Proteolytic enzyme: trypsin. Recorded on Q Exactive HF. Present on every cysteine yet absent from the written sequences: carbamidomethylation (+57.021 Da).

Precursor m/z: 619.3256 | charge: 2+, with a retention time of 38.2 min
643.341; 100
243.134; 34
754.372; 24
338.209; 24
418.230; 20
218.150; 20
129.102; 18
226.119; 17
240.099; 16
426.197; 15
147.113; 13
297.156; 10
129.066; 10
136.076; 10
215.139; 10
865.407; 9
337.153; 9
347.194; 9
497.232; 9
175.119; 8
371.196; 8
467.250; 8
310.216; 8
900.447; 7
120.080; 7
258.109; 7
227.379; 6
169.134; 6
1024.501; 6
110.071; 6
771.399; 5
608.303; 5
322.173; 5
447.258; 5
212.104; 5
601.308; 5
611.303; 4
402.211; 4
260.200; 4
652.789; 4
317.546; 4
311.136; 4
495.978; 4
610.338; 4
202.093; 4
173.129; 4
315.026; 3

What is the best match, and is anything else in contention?
[-17.0265]-QLLEQPQAEAK
Confidence: 99%

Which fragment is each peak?
mz,ion
147.113,y1 +K
218.150,y2 +A
347.194,y3 +E
418.230,y4 +A
643.341,y6 +PQ
322.173,y6 2+
771.399,y7 +Q
900.447,y8 +E
338.209,b3 +[-17.0265]-QLL
467.250,b4 +E
129.102,y1-H2O
754.372,y7-NH3
310.216,a3
215.139,internal LE-CO
226.119,internal QP
240.099,internal EQ-H2O
243.134,internal LE
258.109,internal EQ
297.156,internal PQA
371.196,internal LEQ
426.197,internal PQAE
497.232,internal PQAEA